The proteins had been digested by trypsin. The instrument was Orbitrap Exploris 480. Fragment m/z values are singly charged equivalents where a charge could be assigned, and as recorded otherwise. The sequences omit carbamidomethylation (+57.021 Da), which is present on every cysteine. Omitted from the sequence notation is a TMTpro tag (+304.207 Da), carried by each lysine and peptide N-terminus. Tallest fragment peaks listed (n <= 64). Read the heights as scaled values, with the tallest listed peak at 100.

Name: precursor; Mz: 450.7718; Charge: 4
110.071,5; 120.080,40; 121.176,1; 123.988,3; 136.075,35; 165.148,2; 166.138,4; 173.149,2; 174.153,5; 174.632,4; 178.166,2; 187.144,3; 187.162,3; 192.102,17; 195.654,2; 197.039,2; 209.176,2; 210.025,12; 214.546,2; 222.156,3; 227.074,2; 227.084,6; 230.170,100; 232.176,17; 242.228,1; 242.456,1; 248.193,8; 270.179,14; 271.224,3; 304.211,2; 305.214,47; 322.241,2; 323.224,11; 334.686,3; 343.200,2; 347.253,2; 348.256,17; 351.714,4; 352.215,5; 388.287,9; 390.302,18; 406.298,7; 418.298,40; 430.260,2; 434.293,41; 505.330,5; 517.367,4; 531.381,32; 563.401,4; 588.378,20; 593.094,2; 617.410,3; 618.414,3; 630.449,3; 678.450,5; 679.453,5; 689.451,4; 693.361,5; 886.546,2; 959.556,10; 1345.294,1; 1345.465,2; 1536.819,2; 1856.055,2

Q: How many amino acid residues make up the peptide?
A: 10 residues in total.

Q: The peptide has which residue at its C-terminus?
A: K, lysine.

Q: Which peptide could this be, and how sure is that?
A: ILFYTGVNHK
Probability correct: 0.99

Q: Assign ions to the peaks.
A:
mz,ion
305.214,tag ion
434.293,y1-NH3
418.298,b1
120.080,immonium F
136.075,immonium Y
531.381,b2
588.378,y2
390.302,a1
959.556,y6
110.071,immonium H
678.450,b3
351.714,y3++
343.200,y3-NH3++

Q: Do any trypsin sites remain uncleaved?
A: Zero missed sites.

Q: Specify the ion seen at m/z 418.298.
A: At m/z 418.298 the ion is b1, which denotes the first residue (I), charge 1+.